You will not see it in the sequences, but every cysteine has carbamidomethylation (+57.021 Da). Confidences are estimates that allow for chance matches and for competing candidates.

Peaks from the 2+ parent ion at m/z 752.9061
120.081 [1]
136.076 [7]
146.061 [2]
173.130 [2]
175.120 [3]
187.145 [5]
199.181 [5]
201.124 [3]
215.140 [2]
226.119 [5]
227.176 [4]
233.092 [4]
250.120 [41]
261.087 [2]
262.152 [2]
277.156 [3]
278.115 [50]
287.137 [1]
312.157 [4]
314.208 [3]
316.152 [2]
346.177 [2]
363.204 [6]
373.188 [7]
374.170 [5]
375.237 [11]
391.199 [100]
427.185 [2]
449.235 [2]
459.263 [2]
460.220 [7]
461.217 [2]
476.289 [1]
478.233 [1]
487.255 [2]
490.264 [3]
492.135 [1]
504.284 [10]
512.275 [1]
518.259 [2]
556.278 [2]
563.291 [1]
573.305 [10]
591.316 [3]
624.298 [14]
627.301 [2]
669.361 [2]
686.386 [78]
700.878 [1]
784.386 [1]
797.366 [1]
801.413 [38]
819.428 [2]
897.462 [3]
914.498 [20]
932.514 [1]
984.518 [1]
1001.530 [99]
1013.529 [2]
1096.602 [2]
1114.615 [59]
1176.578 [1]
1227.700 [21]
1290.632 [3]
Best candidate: NYLISIDPVDLSR, confident, 99%
Mods: none; Theoretical neutral mass: 1503.7933 Da; Mass error: +2.9 ppm; Bonds covered: 10 of 12; Source protein: Tubby-related protein 3 (TULP3, O75386); Protein positions: 248-260; Organism: Homo sapiens; Observed mass: 1503.798 Da
Peak identities: imm(Y) (136.076), int. IS-CO (173.130), y1 (175.120), int. LI-CO (199.181), int. IS (201.124), int. LI (227.176), a2 (250.120), b2-NH3 (261.087), y2 (262.152), int. YL (277.156), b2 (278.115), int. DPV (312.157), int. LIS (314.208), int. SID (316.152), a3 (363.204), b3-H2O (373.188), b3-NH3 (374.170), y3 (375.237), b3 (391.199), int. DPVD (427.185), y8-NH3^2+ (449.235), a4 (476.289), b4-NH3 (487.255), y4 (490.264), b4 (504.284), int. PVDLS (512.275), b5-H2O (573.305), b5 (591.316), y6-NH3 (669.361), y6 (686.386), y7-NH3 (784.386), y7 (801.413), b7 (819.428), y8 (914.498), y9 (1001.530), y10-H2O (1096.602), y10 (1114.615), y11 (1227.700)

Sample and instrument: The material is from Homo sapiens. Spectra were acquired by HCD fragmentation.